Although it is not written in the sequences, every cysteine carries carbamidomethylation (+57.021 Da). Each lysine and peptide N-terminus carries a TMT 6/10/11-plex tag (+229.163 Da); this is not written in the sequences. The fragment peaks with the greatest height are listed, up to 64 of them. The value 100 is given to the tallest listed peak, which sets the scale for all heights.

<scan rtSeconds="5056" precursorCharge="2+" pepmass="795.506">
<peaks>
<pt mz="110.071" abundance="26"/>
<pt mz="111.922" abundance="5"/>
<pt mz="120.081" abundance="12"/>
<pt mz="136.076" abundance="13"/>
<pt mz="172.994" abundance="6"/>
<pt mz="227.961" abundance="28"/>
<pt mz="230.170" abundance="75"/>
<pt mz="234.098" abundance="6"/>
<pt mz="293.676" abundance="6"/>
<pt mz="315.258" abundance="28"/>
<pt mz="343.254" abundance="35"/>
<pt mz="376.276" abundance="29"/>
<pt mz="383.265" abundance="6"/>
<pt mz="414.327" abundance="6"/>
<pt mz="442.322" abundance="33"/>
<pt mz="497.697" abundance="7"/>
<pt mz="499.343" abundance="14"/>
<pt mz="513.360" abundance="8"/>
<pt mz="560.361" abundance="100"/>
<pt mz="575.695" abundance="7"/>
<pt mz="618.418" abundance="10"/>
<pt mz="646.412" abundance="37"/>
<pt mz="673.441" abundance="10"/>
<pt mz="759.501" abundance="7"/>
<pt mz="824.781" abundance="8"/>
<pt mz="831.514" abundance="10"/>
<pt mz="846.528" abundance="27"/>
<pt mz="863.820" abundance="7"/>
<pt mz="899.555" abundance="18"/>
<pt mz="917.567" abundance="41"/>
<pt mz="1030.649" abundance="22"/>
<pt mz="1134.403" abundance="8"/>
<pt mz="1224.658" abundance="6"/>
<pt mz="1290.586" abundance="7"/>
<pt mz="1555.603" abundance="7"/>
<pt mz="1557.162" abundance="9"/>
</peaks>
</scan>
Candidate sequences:
1. LVGFISAIPSK	firm, 99%
Modified residues: only the fixed ones | Formula: C70[13C]8H130N14[15N]2O18 | Calculated monoisotopic mass: 1588.9958 Da | Share of listed intensity explained: 75% | Bonds covered: 9 of 10 | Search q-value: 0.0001
Peak assignments: y1 (376.276); y3 (560.361); y4 (673.441); y6 (831.514); b1 (343.254); b2 (442.322); b3 (499.343); b4 (646.412); b5 (759.501); b6 (846.528); b7 (917.567); b8 (1030.649); b7-18 (899.555); a1 (315.258); a2 (414.327); a4 (618.418); Imm-F (120.081); intact tag (230.170)

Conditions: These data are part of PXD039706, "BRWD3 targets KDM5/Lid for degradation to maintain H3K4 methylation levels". Sample: Drosophila melanogaster. The protease here was trypsin. Measured on Orbitrap Fusion (HCD).